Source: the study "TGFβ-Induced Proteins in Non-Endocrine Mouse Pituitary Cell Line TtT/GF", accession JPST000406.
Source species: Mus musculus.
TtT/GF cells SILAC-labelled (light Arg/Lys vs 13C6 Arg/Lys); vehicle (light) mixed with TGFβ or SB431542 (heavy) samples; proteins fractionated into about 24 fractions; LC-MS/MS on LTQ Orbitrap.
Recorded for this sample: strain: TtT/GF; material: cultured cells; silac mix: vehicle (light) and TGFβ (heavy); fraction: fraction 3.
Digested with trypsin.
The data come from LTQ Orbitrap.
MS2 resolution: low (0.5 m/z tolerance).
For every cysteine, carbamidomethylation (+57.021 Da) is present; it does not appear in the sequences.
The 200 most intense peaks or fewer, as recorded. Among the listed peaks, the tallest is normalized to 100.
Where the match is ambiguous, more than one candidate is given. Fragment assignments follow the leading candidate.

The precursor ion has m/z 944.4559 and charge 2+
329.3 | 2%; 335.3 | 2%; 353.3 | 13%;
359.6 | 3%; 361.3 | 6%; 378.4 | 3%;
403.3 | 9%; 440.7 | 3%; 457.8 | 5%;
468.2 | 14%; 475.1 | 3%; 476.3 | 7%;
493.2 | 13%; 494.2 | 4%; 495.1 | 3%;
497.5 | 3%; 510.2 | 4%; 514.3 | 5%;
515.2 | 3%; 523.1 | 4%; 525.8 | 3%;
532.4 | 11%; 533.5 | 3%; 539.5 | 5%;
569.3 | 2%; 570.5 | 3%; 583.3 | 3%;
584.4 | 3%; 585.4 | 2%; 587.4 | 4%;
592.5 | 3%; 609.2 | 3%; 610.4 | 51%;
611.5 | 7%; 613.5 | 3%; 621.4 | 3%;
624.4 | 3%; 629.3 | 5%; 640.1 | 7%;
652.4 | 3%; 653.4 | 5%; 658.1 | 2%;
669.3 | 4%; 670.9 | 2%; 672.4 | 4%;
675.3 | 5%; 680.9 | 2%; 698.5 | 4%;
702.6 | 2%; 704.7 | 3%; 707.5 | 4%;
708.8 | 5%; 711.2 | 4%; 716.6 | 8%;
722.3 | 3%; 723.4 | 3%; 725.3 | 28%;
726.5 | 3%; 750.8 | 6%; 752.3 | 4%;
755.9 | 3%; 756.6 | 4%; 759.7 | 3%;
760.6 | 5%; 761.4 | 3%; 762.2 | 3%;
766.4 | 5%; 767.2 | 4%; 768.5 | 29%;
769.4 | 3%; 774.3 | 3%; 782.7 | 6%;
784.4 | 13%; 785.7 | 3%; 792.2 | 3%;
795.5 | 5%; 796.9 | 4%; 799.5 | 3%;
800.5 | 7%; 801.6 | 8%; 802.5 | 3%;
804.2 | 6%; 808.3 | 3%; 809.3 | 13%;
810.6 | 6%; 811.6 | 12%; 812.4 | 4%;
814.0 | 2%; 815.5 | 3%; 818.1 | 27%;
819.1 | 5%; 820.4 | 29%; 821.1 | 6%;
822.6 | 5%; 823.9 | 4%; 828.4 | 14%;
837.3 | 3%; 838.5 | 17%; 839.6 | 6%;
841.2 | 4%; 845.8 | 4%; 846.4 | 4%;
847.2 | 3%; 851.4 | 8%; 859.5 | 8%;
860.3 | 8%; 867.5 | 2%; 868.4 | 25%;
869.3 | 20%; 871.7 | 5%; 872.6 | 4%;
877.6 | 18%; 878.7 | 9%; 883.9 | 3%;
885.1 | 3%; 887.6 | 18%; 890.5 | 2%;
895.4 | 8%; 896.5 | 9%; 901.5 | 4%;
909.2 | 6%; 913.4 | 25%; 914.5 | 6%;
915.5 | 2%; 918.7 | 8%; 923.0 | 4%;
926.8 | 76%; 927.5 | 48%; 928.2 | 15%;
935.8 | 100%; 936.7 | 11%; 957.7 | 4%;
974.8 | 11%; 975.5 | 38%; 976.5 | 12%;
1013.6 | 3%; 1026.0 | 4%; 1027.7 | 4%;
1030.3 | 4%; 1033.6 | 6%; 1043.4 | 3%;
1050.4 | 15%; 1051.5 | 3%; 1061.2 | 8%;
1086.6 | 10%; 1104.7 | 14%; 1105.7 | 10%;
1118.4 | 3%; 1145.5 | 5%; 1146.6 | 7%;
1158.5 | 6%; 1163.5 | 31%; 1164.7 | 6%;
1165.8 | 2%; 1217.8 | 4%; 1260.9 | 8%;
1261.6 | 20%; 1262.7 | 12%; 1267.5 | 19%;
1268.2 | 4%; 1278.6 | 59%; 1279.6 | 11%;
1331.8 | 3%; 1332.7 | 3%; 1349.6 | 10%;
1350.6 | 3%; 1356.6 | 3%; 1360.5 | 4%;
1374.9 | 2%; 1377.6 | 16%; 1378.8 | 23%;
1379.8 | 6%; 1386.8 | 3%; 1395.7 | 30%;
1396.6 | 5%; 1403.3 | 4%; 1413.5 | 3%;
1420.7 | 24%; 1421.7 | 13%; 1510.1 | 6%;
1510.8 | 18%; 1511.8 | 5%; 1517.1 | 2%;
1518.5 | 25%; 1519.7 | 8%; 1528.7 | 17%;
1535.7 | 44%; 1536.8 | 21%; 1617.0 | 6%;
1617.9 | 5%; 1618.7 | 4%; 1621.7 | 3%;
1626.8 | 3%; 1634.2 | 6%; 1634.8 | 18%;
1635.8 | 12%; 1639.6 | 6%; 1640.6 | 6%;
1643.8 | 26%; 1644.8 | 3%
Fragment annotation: [(353.3, "y(3)+"), (361.3, "b(3)-NH3+"), (468.2, "y(4)+"), (493.2, "b(4)+"), (494.2, "b(4)+ 13C"), (610.4, "y(6)+"), (611.5, "y(6)+ 13C"), (725.3, "y(7)+"), (726.5, "y(7)+ 13C"), (766.4, "b(6)-H2O+"), (768.5, "b(13)++"), (784.4, "b(6)+"), (811.6, "y(14)-H2O++"), (818.1, "b(14)++"), (820.4, "y(14)++ or y(8)-H2O+"), (838.5, "y(8)+"), (839.6, "y(8)+ 13C"), (868.4, "b(15)++"), (887.6, "y(15)++"), (895.4, "b(7)-H2O+"), (896.5, "b(7)-NH3+"), (913.4, "b(7)+"), (914.5, "b(7)+ 13C"), (935.8, "precursor-H2O++"), (975.5, "y(9)+"), (976.5, "y(9)+ 13C"), (1050.4, "b(8)+"), (1051.5, "b(8)+ 13C"), (1086.6, "y(10)-H2O+"), (1104.7, "y(10)+"), (1105.7, "y(10)+ 13C"), (1163.5, "b(9)+"), (1164.7, "b(9)+ 13C"), (1261.6, "b(10)-NH3+"), (1262.7, "b(10)-NH3+ 13C"), (1267.5, "y(11)+"), (1278.6, "b(10)+"), (1279.6, "b(10)+ 13C"), (1349.6, "b(11)+"), (1350.6, "b(11)+ 13C"), (1395.7, "y(12)+"), (1396.6, "y(12)+ 13C"), (1420.7, "b(12)+"), (1421.7, "b(12)+ 13C"), (1510.8, "y(13)+"), (1511.8, "y(13)+ 13C"), (1535.7, "b(13)+"), (1536.8, "b(13)+ 13C"), (1621.7, "y(14)-H2O+"), (1634.8, "b(14)+"), (1635.8, "b(14)+ 13C")]
Suggested sequence: NK[Label:13C(6)]EDQYEHLDAADVTK[Label:13C(6)]
Confidence: 99%
Modifications: a heavy SILAC label on K2 and a heavy SILAC label on K16
Elemental formula: C67[13C]12H122N22O31
Calculated monoisotopic mass: 1886.9049 Da
Precursor mass error: -4.0 ppm
From protein: Heat shock 70 kDa protein 4 (Hspa4, Q61316)
Residues: 719-734
Protein's organism: Mus musculus